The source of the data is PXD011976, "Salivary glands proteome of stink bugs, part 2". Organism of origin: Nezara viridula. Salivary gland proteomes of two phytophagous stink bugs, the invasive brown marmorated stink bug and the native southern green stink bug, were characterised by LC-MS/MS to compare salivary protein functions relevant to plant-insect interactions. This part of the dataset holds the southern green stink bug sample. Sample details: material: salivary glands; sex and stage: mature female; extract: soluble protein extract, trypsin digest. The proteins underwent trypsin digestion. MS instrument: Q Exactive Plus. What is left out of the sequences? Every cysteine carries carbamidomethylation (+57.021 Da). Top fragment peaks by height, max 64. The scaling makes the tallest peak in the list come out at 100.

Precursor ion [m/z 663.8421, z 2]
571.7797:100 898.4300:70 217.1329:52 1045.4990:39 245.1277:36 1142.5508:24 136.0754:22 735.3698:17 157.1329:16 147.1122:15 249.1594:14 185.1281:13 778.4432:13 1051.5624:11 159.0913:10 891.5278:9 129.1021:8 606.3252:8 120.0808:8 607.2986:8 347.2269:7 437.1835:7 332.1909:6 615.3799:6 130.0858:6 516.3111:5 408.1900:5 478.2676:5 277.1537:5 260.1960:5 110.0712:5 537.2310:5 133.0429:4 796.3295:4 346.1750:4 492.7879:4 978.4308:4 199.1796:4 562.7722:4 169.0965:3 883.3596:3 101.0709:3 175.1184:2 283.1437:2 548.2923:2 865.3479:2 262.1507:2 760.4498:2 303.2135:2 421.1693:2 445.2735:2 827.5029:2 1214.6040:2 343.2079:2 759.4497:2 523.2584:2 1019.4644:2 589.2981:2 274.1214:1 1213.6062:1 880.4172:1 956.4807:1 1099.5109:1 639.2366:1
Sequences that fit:
1. IAPFYEQMSIK (99%)
Calculated monoisotopic mass: 1325.6690 Da; Share of listed intensity explained: 77%; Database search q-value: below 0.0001; Species: Nezara viridula; Residues whose order the peaks leave open: none
Assigned peaks: 147.1122 [y(1)] | 260.1960 [y(2)] | 347.2269 [y(3)] | 478.2676 [y(4)] | 606.3252 [y(5)] | 735.3698 [y(6)] | 898.4300 [y(7)] | 1045.4990 [y(8)] | 523.2584 [y(8)²⁺] | 1142.5508 [y(9)] | 571.7797 [y(9)²⁺] | 607.2986 [y(10)²⁺] | 185.1281 [b(2)] | 129.1021 [y(1)-H2O] | 130.0858 [y(1)-NH3] | 589.2981 [y(5)-NH3] | 880.4172 [y(7)-H2O] | 562.7722 [y(9)-H2O²⁺] | 157.1329 [a(2)] | 169.0965 [AP internal] | 217.1329 [PF-CO internal] | 245.1277 [PF internal] | 408.1900 [PFY internal] | 421.1693 [YEQ internal] | 537.2310 [PFYE internal] | 796.3295 [PFYEQM internal] | 101.0709 [imm. Q] | 120.0808 [imm. F] | 136.0754 [imm. Y]
Probably co-isolated: LYCIYVAIGQK/2 at m/z 664.36, with 277.1537 [b(2)] | 332.1909 [y(3)] | 437.1835 [b(3)] | 445.2735 [y(4)] | 516.3111 [y(5)] | 615.3799 [y(6)] | 778.4432 [y(7)] | 891.5278 [y(8)] | 1051.5624 [y(9)]